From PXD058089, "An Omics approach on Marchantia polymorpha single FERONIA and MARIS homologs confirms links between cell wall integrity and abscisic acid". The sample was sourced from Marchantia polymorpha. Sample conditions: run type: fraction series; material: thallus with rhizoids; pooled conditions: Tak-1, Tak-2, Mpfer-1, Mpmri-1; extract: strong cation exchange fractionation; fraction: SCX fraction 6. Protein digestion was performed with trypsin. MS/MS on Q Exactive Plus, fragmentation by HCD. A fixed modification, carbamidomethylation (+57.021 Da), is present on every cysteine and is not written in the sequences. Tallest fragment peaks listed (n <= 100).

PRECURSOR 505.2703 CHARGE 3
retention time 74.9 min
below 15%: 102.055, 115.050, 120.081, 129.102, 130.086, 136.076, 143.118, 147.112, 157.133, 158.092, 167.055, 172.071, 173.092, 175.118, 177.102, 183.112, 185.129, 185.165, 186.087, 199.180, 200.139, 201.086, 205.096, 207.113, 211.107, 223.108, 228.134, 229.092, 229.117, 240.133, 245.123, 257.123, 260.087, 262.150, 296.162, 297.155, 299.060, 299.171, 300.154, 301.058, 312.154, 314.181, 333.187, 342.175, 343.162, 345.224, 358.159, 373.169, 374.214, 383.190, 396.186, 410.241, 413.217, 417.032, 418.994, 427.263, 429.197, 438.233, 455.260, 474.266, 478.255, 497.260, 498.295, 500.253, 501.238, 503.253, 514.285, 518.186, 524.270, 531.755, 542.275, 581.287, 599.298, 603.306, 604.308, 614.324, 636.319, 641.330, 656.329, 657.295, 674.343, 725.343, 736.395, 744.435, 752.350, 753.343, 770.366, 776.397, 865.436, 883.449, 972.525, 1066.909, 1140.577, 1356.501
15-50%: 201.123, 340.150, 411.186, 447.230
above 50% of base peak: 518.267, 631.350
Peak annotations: y1 (175.118), y2 (262.150), y3 (333.187), y4 (447.230), y5 (518.267), y6 (631.350), y7 (744.435), y10 (972.525), b2 (229.117), b3 (358.159), b4 (429.197), b5 (542.275), b6 (599.298), b7 (656.329), b8 (770.366), b9 (883.449), y1-NH3 (158.092), y2-NH3 (245.123), y5-H2O (500.253), y5-NH3 (501.238), y6-NH3 (614.324), y10-NH3^2 (478.255), b2-H2O (211.107), b3-H2O (340.150), b4-H2O (411.186), b5-H2O (524.270), b6-H2O (581.287), b8-H2O (752.350), b8-NH3 (753.343), b9-H2O (865.436), a1 (102.055), a2 (201.123), a5 (514.285), internal-GG (115.050), internal-AI-CO (157.133), internal-GN (172.071), internal-EA-CO (173.092), internal-AI (185.129), internal-AN (186.087), internal-NI-CO (200.139), internal-EA (201.086), internal-NI (228.134), internal-GGN (229.092), internal-ANA (257.123), internal-LAN (299.171), internal-VEA (300.154), internal-IGGN (342.175)
Likeliest peptide: EVEAIGGNILANASR
Match confidence: 99%
Chemical formula: C63H108N20O23 | Calculated monoisotopic mass: 1512.7896 Da | Precursor error: -0.4 ppm | Share of listed intensity explained: 72% | Backbone bonds with an ion: 13 of 14 | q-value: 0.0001 | Source protein: Alpha-MPP (AXG93_2931s1140, A0A176VX73) | Residues: 148-162 | Order not shown by the fragments: E1-V2